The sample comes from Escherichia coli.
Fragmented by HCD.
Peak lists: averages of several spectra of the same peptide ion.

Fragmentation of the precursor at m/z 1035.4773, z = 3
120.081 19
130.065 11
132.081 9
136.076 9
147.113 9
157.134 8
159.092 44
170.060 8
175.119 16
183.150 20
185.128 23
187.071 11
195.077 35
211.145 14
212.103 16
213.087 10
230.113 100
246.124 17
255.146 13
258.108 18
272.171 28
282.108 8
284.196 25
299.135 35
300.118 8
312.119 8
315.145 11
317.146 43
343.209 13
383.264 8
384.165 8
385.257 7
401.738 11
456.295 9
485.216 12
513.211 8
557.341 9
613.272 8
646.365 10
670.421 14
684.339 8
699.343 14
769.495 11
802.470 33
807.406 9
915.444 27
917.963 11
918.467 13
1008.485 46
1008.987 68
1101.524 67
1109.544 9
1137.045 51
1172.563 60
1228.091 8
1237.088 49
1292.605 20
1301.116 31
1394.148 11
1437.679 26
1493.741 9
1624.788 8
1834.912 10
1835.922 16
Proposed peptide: TQSWQEAAWWSEVF[+0.9840]SYAEDRFNLPR
ID confidence: highly likely
PTMs: deamidation on F14
Theoretical neutral mass: 3103.4100 Da
Explained intensity: 34%
Bond coverage: 8 of 24
Protein: Malate synthase A (aceB, P08997)
Residues: 216-240
Organism: Escherichia coli
Stretches of unproven order: T1-Q2, W4-F14, S15-D19, F21-N22
What each peak is: [(175.119, "y1"), (272.171, "y2"), (385.257, "y3"), (646.365, "y5"), (802.470, "y6"), (401.738, "y6++"), (684.339, "y11++"), (230.113, "b2"), (317.146, "b3"), (255.146, "y2-NH3"), (1292.605, "y21-H2O++"), (212.103, "b2-H2O"), (213.087, "b2-NH3"), (299.135, "b3-H2O"), (300.118, "b3-NH3"), (485.216, "b4-H2O"), (613.272, "b5-H2O"), (120.081, "F immonium"), (136.076, "Y immonium"), (159.092, "W immonium")]